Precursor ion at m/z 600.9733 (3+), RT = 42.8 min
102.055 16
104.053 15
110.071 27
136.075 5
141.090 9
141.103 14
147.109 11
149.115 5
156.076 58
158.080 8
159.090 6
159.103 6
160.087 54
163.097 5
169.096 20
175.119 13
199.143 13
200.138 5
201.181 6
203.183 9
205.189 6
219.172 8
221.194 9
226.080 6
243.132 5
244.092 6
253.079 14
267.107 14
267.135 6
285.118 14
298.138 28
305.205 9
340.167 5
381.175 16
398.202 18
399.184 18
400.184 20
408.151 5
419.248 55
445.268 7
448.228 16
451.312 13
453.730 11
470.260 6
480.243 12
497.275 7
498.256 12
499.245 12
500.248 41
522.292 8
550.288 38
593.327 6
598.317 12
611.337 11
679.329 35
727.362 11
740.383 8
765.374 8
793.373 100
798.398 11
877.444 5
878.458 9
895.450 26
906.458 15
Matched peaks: 102.055 [imm. E] | 104.053 [imm. M] | 110.071 [imm. H] | 141.103 [internal PA-CO] | 156.076 [y1] | 169.096 [internal PA] | 226.080 [internal EN-H2O] | 243.132 [internal LE] | 244.092 [internal EN] | 267.107 [y2-H2O] | 285.118 [y2] | 298.138 [internal PAE] | 398.202 [y3] | 399.184 [internal PAET] | 419.248 [b1] | 448.228 [y8++] | 497.275 [y4] | 498.256 [internal PAETV] | 522.292 [a2] | 550.288 [b2] | 598.317 [y5] | 611.337 [internal PAETVL] | 679.329 [b3] | 727.362 [y6] | 793.373 [b4] | 798.398 [y7] | 877.444 [y8-H2O] | 895.450 [y8] | 906.458 [b5]
Shortlist: {"(+304.21)-NMENLPAETVLEH": "99%"}
Modified residues: an iTRAQ 8-plex tag on the N-terminus
Formula: C70[13C]7H125N20[15N]O26S
Precursor mass error: -2.8 ppm
Matched intensity: 62%
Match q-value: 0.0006
Neutral mass: 1799.898 Da
Order not shown by the fragments: none

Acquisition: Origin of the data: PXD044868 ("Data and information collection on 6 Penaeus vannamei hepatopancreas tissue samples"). Material from Penaeus vannamei was analysed. Sample details: material: hepatopancreas; treatment: white spot syndrome virus infection; time: 12 h post infection. Peptides were generated by digestion with trypsin. Run on Q Exactive HF.